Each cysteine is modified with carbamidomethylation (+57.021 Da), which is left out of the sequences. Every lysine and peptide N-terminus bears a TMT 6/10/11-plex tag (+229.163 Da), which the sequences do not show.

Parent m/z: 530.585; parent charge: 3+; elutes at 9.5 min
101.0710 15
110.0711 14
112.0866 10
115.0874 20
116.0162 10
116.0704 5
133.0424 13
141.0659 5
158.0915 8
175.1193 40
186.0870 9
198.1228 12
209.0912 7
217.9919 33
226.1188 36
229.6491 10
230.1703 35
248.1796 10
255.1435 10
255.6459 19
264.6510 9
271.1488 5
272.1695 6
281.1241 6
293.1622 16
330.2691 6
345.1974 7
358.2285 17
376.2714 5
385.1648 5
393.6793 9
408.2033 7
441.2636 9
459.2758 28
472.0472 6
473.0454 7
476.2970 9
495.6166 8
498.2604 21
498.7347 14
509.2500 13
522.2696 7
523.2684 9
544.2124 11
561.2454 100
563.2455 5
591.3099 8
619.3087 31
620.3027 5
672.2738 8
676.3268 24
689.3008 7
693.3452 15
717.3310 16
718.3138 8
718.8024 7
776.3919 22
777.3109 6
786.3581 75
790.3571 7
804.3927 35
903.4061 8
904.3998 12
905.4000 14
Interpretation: QTCGQPQPCER
Match confidence: confident
PTMs: only the fixed ones
Elemental formula: C60[13C]4H105N20[15N]O22S2
Calculated monoisotopic mass: 1588.7289 Da
Matched intensity: 59%
Bonds covered: 8 of 10
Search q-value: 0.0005
Fragment matches: 175.1193 is y1, 561.2454 is y4, 281.1241 is y4++, 689.3008 is y5, 786.3581 is y6, 393.6793 is y6++, 358.2285 is b1, 459.2758 is b2, 619.3087 is b3, 676.3268 is b4, 804.3927 is b5, 158.0915 is y1-NH3, 544.2124 is y4-NH3, 672.2738 is y5-NH3, 385.1648 is y6-NH3++, 441.2636 is b2-H2O, 591.3099 is a3, 776.3919 is a5, 186.0870 is int GQ, 198.1228 is int QP-CO, 226.1188 is int QP, 101.0710 is Imm-Q, 112.0866 is Imm-R-NH3, 133.0424 is Imm-C(cam), 230.1703 is tag ion

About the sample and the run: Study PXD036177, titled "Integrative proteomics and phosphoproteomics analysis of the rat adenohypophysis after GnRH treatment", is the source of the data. The sample material stems from Rattus norvegicus. The sample: material: adenohypophysis; multiplexed conditions: negative control and GnRH (gonadorelin) treated. Proteolysis: trypsin. Which instrument and fragmentation? Q Exactive HF and HCD.